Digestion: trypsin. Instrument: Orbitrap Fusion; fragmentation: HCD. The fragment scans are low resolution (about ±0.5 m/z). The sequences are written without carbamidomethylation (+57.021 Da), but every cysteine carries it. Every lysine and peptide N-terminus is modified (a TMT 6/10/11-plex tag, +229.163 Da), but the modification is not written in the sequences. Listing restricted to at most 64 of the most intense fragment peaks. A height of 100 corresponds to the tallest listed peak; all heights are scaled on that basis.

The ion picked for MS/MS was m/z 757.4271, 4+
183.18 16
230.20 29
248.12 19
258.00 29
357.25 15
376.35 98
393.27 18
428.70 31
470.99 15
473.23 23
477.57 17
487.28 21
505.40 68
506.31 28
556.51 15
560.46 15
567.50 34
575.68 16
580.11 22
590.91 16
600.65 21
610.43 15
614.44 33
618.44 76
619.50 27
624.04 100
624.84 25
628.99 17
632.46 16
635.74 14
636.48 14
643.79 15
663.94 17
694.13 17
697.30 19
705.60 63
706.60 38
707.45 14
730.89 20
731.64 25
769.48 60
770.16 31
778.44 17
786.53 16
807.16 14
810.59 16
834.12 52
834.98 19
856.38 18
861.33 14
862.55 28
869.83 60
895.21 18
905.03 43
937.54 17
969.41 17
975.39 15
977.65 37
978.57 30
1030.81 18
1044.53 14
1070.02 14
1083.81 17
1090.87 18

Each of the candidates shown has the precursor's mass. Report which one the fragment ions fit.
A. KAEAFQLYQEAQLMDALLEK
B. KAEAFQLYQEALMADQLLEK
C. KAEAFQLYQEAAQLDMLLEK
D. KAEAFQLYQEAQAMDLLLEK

It is C, KAEAFQLYQEAAQLDMLLEK.

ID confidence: 99%
Annotation: 624.04 (b7²⁺), 376.35 (y1), 618.44 (y3), 505.40 (y2), 705.60 (b8²⁺), 769.48 (b9²⁺ or b3-H2O), 869.83 (b11²⁺), 834.12 (b10²⁺), 905.03 (b12²⁺), 977.65 (y6), 567.50 (b6²⁺), 862.55 (y5), 506.31 (y2 13C), 619.50 (y3 13C), 731.64 (y4), 969.41 (b13²⁺)